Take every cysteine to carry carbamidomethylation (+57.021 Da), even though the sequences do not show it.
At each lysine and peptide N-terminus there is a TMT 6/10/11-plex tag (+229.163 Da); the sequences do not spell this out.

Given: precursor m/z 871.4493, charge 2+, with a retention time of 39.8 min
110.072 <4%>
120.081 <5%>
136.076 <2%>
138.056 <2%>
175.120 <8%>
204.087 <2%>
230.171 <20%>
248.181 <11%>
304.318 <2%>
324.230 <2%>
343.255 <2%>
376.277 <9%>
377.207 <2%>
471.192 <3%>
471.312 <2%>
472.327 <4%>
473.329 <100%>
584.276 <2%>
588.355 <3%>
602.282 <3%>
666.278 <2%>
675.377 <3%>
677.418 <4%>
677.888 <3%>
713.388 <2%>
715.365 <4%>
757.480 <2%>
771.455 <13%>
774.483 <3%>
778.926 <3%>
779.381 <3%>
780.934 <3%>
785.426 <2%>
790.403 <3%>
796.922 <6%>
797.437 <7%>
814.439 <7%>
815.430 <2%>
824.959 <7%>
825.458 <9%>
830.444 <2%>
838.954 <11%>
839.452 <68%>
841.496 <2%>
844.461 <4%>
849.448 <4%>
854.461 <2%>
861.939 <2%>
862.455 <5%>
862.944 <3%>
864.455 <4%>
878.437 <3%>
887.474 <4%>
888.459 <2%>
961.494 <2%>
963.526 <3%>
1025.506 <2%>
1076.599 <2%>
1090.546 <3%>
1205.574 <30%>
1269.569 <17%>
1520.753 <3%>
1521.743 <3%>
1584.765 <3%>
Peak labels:
ion	m/z
y1+ +K	376.277
y2+ +P	473.329
y3+ +D	588.355
y5+ +FE	864.455
y6+ +V	963.526
y7+ +I	1076.599
b1+ +M[Oxidation]	377.207
b3+ +CE	666.278
b5+ +IV	878.437
b6+ +F	1025.506
b8+ +ED	1269.569
b3-CH4SO+	602.282
b4-CH4SO+	715.365
b7-CH4SO+	1090.546
b8-CH4SO+	1205.574
parent-CH4SO++	839.452
parent-H2O++	862.455
parent-NH3++	862.944
immonium F	120.081
intact tag	230.171
Likeliest peptide: M[Oxidation]CEIVFEDPK, probability 99%
Mods: oxidation on M1
Formula: C71[13C]8H126N14[15N]2O23S2
Calculated mass: 1740.8832 Da
Mass error: +0.5 ppm
Intensity explained: 63%
Cleavages seen: 8 of 9
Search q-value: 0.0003
Measured neutral mass: 1740.884 Da

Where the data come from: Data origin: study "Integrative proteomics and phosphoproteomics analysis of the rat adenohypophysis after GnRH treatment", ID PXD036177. This sample is of Rattus norvegicus origin. Experimental condition: material: adenohypophysis; multiplexed conditions: negative control and GnRH (gonadorelin) treated. The proteins were cleaved with trypsin. Acquired on Q Exactive HF with HCD.